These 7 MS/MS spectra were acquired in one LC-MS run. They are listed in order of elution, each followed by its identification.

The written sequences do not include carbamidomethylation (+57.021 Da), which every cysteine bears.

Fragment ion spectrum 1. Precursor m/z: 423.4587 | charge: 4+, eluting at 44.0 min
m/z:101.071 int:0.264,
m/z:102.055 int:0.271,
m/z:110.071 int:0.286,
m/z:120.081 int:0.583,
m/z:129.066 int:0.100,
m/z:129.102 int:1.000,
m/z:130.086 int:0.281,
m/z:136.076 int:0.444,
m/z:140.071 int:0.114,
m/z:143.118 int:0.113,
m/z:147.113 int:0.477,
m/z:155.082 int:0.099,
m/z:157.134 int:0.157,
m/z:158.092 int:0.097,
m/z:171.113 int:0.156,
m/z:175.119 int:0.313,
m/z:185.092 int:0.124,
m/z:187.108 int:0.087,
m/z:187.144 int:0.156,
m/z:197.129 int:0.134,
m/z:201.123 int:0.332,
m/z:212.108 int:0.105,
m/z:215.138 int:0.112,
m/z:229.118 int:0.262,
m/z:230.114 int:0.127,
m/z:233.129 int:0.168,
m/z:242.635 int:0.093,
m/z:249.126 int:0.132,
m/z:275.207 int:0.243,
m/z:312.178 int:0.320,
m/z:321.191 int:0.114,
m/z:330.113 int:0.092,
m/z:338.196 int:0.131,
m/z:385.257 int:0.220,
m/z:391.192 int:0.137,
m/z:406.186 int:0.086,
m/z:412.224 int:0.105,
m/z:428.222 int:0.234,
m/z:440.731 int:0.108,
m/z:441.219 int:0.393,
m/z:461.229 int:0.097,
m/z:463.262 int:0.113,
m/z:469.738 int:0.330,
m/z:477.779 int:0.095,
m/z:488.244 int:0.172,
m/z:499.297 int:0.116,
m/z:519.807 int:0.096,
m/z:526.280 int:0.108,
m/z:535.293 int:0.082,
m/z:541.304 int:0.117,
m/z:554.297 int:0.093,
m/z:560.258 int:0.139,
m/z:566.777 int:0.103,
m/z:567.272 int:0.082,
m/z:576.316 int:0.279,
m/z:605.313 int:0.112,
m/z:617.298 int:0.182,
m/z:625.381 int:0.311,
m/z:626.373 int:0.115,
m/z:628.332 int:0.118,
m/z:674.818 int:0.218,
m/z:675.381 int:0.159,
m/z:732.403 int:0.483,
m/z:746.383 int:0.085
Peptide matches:
  QTIDTGRDYSIEHR 0.99
Order not shown by the fragments: Q1-T2, G6-S10
Interpreted peaks:
m/z 175.119: y1
m/z 312.178: y2
m/z 441.219: y3
m/z 554.297: y4
m/z 566.777: y9 2+
m/z 617.298: y10 2+
m/z 674.818: y11 2+
m/z 230.114: b2
m/z 158.092: y1-NH3
m/z 212.108: y3-H2O 2+
m/z 560.258: b10-H2O 2+
m/z 101.071: a1
m/z 102.055: imm(E)
m/z 110.071: imm(H)
m/z 136.076: imm(Y)

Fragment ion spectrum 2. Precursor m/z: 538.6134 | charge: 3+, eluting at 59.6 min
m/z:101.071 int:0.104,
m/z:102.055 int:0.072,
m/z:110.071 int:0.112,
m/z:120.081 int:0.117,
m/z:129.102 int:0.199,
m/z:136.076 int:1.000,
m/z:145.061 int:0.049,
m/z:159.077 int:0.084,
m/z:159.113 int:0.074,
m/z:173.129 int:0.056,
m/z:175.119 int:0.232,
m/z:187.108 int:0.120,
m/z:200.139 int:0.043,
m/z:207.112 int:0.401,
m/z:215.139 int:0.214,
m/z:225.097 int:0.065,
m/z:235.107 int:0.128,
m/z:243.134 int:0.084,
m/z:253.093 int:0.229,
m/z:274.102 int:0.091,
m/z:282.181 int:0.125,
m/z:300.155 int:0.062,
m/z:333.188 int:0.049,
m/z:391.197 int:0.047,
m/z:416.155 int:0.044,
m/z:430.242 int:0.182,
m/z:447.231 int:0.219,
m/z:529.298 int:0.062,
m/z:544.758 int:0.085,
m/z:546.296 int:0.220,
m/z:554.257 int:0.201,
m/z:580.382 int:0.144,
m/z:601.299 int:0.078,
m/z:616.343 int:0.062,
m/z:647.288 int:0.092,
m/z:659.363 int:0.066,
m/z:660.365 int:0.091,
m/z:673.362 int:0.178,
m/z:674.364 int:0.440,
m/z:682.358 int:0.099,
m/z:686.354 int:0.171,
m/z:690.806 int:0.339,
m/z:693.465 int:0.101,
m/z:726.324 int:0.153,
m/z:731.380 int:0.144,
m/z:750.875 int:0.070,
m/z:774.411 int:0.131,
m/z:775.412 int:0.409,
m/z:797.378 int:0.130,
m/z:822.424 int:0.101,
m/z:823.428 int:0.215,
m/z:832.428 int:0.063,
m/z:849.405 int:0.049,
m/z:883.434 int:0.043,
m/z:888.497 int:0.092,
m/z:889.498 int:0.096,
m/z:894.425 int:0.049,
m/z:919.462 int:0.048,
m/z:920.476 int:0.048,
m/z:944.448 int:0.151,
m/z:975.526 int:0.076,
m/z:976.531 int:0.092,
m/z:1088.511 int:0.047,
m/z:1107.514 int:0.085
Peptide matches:
  LEGLIGHDFAEKER 0.90
Order not shown by the fragments: G6-H7, D8-E13
Interpreted peaks:
m/z 175.119: y1
m/z 894.425: y7
m/z 1088.511: y9
m/z 544.758: y9 2+
m/z 601.299: y10 2+
m/z 686.354: y12 2+
m/z 750.875: y13 2+
m/z 243.134: b2
m/z 300.155: b3
m/z 215.139: a2
m/z 102.055: imm(E)
m/z 110.071: imm(H)
m/z 120.081: imm(F)
Another precursor seems to contribute: GALKPLISTGQVNSAR, charge 3, m/z 537.98; its peaks: y3 333.188, y4 447.231, y5 546.296, b6 580.382, b7 693.465, y7 731.380, y8 832.428, y9 919.462

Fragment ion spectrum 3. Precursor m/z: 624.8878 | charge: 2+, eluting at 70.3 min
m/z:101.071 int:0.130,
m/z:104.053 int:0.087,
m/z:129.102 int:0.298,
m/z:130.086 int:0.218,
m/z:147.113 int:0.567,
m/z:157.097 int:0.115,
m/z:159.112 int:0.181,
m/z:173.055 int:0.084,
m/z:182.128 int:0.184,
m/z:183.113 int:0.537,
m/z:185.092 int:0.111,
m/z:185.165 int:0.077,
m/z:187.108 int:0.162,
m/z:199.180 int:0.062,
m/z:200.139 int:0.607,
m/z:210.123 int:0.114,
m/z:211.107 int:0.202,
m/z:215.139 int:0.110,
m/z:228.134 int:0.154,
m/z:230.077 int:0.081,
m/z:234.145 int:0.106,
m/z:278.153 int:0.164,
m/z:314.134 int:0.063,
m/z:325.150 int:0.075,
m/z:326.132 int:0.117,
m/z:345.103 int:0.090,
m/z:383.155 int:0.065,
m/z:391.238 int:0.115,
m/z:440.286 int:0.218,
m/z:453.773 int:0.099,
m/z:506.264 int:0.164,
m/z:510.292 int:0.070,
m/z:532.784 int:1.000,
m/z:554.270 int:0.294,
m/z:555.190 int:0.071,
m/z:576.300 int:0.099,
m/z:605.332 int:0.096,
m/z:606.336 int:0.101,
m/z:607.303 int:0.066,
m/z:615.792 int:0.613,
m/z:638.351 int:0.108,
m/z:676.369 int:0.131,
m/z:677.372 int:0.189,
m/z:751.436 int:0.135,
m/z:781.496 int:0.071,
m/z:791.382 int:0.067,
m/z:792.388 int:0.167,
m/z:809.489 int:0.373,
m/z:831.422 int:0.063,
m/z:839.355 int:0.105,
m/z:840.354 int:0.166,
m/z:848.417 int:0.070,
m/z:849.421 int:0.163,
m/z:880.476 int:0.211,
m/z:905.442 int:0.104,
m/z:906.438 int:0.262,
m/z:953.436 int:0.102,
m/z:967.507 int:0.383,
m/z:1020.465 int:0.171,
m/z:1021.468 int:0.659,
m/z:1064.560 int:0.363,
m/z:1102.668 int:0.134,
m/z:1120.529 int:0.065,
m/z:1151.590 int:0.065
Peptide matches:
  ELSIRPIPPVK 0.90
Order not shown by the fragments: E1-I7, P9-V10
Interpreted peaks:
m/z 147.113: y1
m/z 440.286: y4
m/z 809.489: b7
m/z 453.773: b8 2+
m/z 1102.668: b10
m/z 129.102: y1-H2O
m/z 130.086: y1-NH3
m/z 215.139: a2
m/z 781.496: a7
Another precursor seems to contribute: QVDGGDAVDLMK, charge 2, m/z 624.30; its peaks: b2 228.134, y2 278.153, y3 391.238, y4 506.264, y5 605.332, y6 676.369, y8 848.417, y9 905.442, y10 1020.465

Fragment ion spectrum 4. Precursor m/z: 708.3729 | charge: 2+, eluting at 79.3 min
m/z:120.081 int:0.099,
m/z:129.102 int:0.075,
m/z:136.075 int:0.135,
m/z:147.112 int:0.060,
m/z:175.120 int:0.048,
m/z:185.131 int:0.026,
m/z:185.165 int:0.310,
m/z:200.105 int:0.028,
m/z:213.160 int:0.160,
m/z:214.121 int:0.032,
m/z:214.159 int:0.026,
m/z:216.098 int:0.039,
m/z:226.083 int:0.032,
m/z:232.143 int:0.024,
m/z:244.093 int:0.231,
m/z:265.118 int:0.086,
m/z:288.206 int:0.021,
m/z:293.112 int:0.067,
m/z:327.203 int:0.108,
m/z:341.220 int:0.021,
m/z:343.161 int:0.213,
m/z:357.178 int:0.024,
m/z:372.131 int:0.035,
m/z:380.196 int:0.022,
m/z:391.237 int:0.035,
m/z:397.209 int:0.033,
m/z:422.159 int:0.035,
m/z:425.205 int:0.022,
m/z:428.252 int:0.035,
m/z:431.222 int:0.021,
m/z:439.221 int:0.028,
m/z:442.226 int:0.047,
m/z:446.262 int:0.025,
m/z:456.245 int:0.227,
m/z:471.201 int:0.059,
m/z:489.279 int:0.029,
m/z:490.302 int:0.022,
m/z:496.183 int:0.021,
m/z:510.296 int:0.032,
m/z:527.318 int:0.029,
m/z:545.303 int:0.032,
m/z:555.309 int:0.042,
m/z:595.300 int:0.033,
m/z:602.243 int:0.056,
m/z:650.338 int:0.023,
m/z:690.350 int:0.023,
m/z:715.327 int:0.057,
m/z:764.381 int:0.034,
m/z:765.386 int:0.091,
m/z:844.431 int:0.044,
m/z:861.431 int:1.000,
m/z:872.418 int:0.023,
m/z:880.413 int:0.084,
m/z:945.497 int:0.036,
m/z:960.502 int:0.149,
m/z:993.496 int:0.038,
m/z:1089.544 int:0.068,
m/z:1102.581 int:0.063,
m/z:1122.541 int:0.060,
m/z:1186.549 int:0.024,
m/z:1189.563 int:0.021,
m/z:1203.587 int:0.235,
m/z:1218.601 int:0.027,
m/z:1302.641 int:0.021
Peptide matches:
  IVNEVPNCVMLK 0.99
Order not shown by the fragments: I1-V2, M10-L11
Interpreted peaks:
m/z 147.112: y1
m/z 391.237: y3
m/z 490.302: y4
m/z 650.338: y5
m/z 764.381: y6
m/z 861.431: y7
m/z 431.222: y7 2+
m/z 960.502: y8
m/z 1089.544: y9
m/z 1203.587: y10
m/z 213.160: b2
m/z 327.203: b3
m/z 456.245: b4
m/z 555.309: b5
m/z 129.102: y1-H2O
m/z 1186.549: y10-NH3
m/z 439.221: b4-NH3
m/z 185.165: a2
m/z 428.252: a4
m/z 527.318: a5
m/z 214.121: int(VN)
m/z 216.098: int(NE-CO)
m/z 226.083: int(NE-H2O)
m/z 244.093: int(NE)
m/z 343.161: int(VNE)
m/z 372.131: int(PNC)
m/z 442.226: int(VNEV)
m/z 471.201: int(VPNC)
m/z 602.243: int(PNCVM)
m/z 715.327: int(PNCVML)

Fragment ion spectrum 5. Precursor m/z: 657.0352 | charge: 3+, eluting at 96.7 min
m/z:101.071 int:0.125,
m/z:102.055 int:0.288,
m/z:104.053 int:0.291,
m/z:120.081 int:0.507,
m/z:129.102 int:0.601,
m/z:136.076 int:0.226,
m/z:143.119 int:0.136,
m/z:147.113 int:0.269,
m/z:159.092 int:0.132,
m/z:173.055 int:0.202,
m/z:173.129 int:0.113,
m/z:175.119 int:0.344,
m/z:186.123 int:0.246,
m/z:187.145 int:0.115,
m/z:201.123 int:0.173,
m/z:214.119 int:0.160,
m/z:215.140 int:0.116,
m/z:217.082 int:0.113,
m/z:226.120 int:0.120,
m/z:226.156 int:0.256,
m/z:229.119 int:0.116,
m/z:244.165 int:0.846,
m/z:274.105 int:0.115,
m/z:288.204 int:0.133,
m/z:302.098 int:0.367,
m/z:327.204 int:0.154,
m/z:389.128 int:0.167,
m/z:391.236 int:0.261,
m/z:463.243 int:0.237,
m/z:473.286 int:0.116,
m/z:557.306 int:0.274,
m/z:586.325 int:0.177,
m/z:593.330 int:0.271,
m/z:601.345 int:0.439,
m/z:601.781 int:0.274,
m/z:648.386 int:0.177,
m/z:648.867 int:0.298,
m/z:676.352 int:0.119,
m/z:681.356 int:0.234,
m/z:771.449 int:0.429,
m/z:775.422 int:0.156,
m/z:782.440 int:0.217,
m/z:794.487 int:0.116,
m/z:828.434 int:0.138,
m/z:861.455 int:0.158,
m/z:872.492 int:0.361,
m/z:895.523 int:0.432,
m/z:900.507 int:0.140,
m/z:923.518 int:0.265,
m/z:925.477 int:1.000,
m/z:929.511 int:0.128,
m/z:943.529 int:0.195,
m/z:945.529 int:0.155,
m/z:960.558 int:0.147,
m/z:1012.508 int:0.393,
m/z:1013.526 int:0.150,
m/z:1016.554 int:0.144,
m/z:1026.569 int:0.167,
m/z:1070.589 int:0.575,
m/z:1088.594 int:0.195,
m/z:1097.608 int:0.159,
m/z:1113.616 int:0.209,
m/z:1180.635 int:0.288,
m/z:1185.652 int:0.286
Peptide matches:
  TKLENPVLMATIGGAQGLR 0.98
Order not shown by the fragments: T1-N5, P6-V7, I12-G13, G14-A15, Q16-G17
Interpreted peaks:
m/z 175.119: y1
m/z 288.204: y2
m/z 473.286: y4
m/z 601.345: y6
m/z 771.449: y8
m/z 872.492: y9
m/z 943.529: y10
m/z 586.325: b5
m/z 782.440: b7
m/z 895.523: b8
m/z 1026.569: b9
m/z 1097.608: b10
m/z 1180.635: b11-H2O
m/z 101.071: imm(Q)
m/z 102.055: imm(E)
m/z 104.053: imm(M)
Another precursor seems to contribute: DGESPFTELYR, charge 2, m/z 657.30; its peaks: b2 173.055, b3 302.098, b4 389.128, y5 681.356, y7 925.477, y8 1012.508

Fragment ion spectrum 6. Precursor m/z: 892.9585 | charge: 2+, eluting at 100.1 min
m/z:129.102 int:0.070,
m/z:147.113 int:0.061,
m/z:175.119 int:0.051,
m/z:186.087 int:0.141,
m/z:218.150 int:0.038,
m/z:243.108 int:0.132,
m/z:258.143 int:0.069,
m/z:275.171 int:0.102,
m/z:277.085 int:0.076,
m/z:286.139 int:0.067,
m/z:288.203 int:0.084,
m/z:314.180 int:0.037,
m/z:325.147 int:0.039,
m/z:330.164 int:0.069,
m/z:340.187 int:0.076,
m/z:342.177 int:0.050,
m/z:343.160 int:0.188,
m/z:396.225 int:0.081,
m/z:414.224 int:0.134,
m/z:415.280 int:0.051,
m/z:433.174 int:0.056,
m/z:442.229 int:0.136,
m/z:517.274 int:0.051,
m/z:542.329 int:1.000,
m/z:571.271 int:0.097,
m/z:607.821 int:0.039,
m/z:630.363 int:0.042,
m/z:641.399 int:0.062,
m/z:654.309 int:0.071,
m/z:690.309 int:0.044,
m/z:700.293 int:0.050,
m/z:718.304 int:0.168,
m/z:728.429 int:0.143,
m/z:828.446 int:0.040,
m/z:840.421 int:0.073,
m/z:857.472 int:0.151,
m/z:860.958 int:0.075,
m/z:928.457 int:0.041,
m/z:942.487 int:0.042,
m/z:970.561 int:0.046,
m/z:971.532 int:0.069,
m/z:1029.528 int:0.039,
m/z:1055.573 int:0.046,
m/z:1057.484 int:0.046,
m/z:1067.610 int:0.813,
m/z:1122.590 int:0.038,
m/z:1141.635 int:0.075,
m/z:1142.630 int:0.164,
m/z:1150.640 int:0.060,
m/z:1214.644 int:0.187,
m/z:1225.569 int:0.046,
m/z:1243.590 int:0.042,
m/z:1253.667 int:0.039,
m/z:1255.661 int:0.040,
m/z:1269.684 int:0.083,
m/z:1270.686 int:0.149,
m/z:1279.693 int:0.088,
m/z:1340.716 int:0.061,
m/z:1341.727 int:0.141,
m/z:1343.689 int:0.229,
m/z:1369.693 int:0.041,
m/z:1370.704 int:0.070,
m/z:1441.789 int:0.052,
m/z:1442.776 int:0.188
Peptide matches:
  GDLGVEM[Oxidation]PLESVPGIQK 0.99
Order not shown by the fragments: G1-L3, P13-I15
Interpreted peaks:
m/z 147.113: y1
m/z 275.171: y2
m/z 542.329: y5
m/z 641.399: y6
m/z 728.429: y7
m/z 857.472: y8
m/z 970.561: y9
m/z 1067.610: y10
m/z 1214.644: y11
m/z 607.821: y11 2+
m/z 1343.689: y12
m/z 286.139: b3
m/z 343.160: b4
m/z 442.229: b5
m/z 571.271: b6
m/z 718.304: b7
m/z 1057.484: b10
m/z 1243.590: b12
m/z 129.102: y1-H2O
m/z 1150.640: y11-CH4SO
m/z 1279.693: y12-CH4SO
m/z 325.147: b4-H2O
m/z 654.309: b7-CH4SO
m/z 700.293: b7-H2O
m/z 1225.569: b12-H2O
m/z 258.143: a3
m/z 690.309: a7
m/z 860.958: precursor-CH4SO 2+
m/z 277.085: int(EM[Oxidation])
m/z 330.164: int(LES)
m/z 340.187: int(PLE)
m/z 396.225: int(PGIQ)
m/z 433.174: int(GVEM[Oxidation])
Another precursor seems to contribute: NAGVTAQGLNQVINDIR, charge 2, m/z 891.98; its peaks: y1 175.119, b2 186.087, b3 243.108, y2 288.203, b4 342.177, y4 517.274, y8 971.532, y10 1141.635, y11 1269.684

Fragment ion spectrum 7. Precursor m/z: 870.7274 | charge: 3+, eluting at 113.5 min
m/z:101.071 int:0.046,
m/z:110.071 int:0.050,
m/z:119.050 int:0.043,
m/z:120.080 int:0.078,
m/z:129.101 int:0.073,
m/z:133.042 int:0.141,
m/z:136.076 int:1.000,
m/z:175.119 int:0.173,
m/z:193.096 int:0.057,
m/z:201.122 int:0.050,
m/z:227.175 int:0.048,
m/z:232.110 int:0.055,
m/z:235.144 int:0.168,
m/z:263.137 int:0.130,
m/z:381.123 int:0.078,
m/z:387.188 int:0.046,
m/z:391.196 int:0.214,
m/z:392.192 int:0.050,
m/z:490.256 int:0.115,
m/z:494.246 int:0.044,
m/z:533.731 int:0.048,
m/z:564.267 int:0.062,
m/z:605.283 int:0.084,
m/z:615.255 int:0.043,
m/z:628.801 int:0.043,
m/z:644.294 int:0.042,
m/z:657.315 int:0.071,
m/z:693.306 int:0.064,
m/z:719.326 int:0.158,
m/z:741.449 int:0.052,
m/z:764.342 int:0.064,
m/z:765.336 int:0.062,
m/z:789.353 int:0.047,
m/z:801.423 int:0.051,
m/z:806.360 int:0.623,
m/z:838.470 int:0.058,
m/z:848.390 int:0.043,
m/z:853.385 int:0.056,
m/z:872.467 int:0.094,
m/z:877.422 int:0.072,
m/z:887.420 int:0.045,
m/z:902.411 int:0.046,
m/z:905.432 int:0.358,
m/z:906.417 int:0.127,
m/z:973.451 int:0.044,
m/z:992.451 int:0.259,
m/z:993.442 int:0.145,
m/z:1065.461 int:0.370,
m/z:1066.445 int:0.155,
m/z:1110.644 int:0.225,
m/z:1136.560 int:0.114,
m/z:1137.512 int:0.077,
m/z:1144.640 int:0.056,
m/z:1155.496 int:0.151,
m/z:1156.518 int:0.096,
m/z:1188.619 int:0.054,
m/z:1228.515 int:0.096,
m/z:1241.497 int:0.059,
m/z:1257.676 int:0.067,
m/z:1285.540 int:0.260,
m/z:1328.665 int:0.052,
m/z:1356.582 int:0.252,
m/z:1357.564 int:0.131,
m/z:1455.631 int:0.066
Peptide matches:
  YVTEAEALDYVAGYCVSNDVSER 0.99
Order not shown by the fragments: Y1-V2, T3-A5, S21-E22
Interpreted peaks:
m/z 175.119: y1
m/z 391.196: y3
m/z 490.256: y4
m/z 605.283: y5
m/z 719.326: y6
m/z 806.360: y7
m/z 905.432: y8
m/z 1065.461: y9
m/z 1228.515: y10
m/z 1285.540: y11
m/z 1356.582: y12
m/z 1455.631: y13
m/z 263.137: b2
m/z 564.267: b5
m/z 693.306: b6
m/z 764.342: b7
m/z 877.422: b8
m/z 992.451: b9
m/z 1155.496: b10
m/z 887.420: y8-H2O
m/z 1137.512: b10-H2O
m/z 235.144: a2
m/z 201.122: int(VT)
m/z 381.123: int(GYC)
m/z 133.042: imm(C(cam))
m/z 136.076: imm(Y)

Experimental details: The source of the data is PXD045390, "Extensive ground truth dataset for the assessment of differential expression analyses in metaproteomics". A ground-truth metaproteomics dataset built to benchmark statistical methods for differential protein abundance. Six microbes were grown in biological quadruplicate under one or two conditions (temperature, light, medium, or closely related strains) and their peptides were mixed at defined ratios into three background matrices (mouse feces, sterile corn root, gnotobiotic mouse feces), giving 13 mixes of different complexity in quadruplicate; pure cultures were also measured. The proteins underwent trypsin digestion. Mass spectrometer Orbitrap Exploris 480, fragmentation HCD.